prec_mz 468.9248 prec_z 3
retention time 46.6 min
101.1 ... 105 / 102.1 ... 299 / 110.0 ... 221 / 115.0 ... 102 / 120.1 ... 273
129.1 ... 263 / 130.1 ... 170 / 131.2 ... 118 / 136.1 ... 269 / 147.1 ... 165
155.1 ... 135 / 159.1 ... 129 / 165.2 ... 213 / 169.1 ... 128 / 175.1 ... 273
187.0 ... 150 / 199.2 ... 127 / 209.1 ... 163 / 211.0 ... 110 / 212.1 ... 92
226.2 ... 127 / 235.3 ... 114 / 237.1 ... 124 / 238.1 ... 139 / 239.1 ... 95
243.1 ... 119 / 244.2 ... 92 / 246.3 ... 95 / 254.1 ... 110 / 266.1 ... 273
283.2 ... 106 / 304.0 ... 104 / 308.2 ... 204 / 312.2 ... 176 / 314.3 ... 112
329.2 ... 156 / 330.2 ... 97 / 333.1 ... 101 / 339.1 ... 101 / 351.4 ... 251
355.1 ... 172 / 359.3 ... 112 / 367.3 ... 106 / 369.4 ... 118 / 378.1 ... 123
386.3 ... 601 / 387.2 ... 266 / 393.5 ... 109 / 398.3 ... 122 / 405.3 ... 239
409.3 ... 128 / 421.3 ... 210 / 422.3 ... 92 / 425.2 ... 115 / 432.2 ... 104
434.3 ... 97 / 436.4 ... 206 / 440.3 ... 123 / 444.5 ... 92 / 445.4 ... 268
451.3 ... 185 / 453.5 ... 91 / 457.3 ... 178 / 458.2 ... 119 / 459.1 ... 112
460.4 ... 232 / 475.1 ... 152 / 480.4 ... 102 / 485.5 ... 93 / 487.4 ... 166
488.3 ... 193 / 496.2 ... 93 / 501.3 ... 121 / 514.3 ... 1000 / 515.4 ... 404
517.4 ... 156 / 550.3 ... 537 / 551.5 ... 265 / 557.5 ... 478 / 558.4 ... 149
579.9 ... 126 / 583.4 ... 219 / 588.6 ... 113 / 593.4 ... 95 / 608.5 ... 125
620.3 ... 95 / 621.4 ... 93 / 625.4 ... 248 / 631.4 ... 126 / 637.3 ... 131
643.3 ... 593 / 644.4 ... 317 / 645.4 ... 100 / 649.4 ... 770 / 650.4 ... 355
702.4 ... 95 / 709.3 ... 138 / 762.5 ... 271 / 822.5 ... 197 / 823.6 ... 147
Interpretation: VHALEVLEGAGPGR (99%)
Modifications: none
Formula: C61H101N19O19
Calculated monoisotopic mass: 1403.7521 Da
Precursor mass error: +0.3 ppm
From protein: Glycosyl transferase (TGME49_318730, A0A125YMZ8)
Taxon: Toxoplasma gondii
Residues whose order the peaks leave open: V1-H2, P12-G13
Peak annotations:
m/z 175.1: y1
m/z 237.1: b2
m/z 308.2: b3
m/z 312.2: y3-NH3
m/z 329.2: y3
m/z 386.3: y4
m/z 421.3: b4
m/z 457.3: y5
m/z 514.3: y6
m/z 515.4: y6 13C
m/z 550.3: b5
m/z 551.5: b5 13C
m/z 631.4: b6-H2O
m/z 643.3: y7
m/z 644.4: y7 13C
m/z 649.4: b6
m/z 650.4: b6 13C
m/z 762.5: b7

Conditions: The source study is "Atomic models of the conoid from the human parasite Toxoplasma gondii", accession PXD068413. Taxonomy: Toxoplasma gondii. Proteins were cut into peptides with trypsin. The instrument in this experiment was Orbitrap Eclipse. Low-resolution MS/MS; allow 0.5 m/z on fragment masses.